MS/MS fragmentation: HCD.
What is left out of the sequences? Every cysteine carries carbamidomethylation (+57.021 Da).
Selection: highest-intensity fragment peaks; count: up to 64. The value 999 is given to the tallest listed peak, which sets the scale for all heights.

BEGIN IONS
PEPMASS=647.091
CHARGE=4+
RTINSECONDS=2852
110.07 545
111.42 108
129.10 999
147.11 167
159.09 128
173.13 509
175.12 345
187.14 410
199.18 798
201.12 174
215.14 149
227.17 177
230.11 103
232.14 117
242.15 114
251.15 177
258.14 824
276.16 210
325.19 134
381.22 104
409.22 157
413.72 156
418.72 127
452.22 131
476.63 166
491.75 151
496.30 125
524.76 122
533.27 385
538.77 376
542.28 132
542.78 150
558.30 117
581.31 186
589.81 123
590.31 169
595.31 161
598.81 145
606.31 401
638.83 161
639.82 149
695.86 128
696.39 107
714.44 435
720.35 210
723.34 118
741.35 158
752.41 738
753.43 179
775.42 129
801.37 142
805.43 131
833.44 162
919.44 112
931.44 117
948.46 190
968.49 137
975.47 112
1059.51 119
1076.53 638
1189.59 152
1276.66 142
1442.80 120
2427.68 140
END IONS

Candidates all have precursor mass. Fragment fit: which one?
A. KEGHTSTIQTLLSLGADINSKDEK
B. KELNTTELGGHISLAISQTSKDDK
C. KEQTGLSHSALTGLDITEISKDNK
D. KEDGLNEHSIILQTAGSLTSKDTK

A, peptide KEGHTSTIQTLLSLGADINSKDEK. Matched b and y ions stand at 18 for A, 3 for B, 4 for C and 2 for D.

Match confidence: 0.99
Annotated peaks:
mz,ion
110.07,Imm-H
129.10,y1-H2O
147.11,y1
173.13,LS-CO internal
187.14,TI-CO internal
199.18,LL-CO internal
201.12,LS internal
215.14,TI internal
227.17,LL internal
230.11,QT internal
242.15,IQ internal
258.14,b2
276.16,y2
418.72,b8-H2O²⁺
452.22,b4
491.75,b9²⁺
533.27,b10-H2O²⁺
538.77,y10²⁺
542.28,b10²⁺
542.78,b10²⁺ M+1
589.81,b11-H2O²⁺
590.31,b11-NH3²⁺
595.31,y11²⁺
598.81,b11²⁺
606.31,y5
638.83,y12²⁺
720.35,y6
723.34,b7-H2O
741.35,b7
775.42,b15-NH3²⁺
833.44,y7
931.44,y8-NH3
948.46,y8
1059.51,y10-NH3
1076.53,y10
1189.59,y11
1276.66,y12